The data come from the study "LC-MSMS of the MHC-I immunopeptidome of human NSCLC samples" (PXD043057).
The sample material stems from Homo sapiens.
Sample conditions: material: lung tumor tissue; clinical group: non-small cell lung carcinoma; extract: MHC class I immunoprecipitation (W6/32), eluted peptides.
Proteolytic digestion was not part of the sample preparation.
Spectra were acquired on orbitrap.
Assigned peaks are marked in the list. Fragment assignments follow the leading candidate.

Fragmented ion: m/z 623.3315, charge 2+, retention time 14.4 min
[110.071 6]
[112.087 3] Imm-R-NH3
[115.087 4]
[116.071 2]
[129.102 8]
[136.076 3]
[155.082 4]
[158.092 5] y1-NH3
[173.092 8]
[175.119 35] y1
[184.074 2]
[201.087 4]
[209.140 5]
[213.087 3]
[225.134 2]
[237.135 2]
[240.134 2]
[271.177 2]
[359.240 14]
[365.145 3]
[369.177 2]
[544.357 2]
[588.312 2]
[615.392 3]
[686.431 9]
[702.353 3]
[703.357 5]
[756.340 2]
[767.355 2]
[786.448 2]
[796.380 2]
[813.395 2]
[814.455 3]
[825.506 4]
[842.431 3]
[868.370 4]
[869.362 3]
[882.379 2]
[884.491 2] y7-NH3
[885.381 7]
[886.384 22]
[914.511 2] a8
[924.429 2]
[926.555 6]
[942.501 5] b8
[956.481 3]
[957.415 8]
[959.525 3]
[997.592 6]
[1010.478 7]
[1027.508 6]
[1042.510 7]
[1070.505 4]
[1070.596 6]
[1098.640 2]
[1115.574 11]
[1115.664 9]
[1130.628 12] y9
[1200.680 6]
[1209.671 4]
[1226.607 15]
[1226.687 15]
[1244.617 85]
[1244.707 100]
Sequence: DTQERIKAER (strong, 90%)
Intensity explained: 12% | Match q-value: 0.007 | Protein: Transcription factor JunD (JUND, P17535) | Position in protein: 264-273 | Organism: Homo sapiens | Neutral mass: 1244.648 Da | Residues the ladder does not order: T2-A8
Another precursor seems to contribute: EAANRNNDALR [z=2] - b2 = 201.087, y3 = 359.240, y5 = 588.312, y6 = 702.353, b8 = 885.381